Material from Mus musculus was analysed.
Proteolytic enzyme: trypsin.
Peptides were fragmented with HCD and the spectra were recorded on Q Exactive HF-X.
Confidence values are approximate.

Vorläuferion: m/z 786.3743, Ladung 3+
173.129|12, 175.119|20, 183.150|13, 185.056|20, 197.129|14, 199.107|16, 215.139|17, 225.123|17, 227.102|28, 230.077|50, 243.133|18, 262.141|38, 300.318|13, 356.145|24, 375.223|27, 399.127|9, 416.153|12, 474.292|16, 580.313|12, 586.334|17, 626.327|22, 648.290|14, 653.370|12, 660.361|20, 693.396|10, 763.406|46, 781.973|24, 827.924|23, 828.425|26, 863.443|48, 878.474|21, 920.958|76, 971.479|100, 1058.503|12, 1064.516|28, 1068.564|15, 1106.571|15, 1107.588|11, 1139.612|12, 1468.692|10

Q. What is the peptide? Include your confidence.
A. {"DNWTDAEGYYRVNIGEVLDK": "very strong, 99%"}

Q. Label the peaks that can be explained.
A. [(230.077, "b2"), (262.141, "y2"), (375.223, "y3"), (399.127, "b3-NH3"), (416.153, "b3"), (474.292, "y4"), (653.370, "y11²⁺"), (660.361, "y6"), (763.406, "y13²⁺"), (827.924, "y14²⁺"), (828.425, "y14²⁺ iso1"), (863.443, "y15²⁺"), (920.958, "y16²⁺"), (971.479, "y17²⁺"), (1064.516, "y18²⁺")]

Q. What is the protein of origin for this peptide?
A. Serine/threonine-protein kinase PRP4 homolog (Prp4k, Q61136), residues 666 to 685 (shared; other genes: 1).

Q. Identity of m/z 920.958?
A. m/z 920.958 is labelled y16²⁺, which refers to the last 16 residues (DAEGYYRVNIGEVLDK), charge 2+.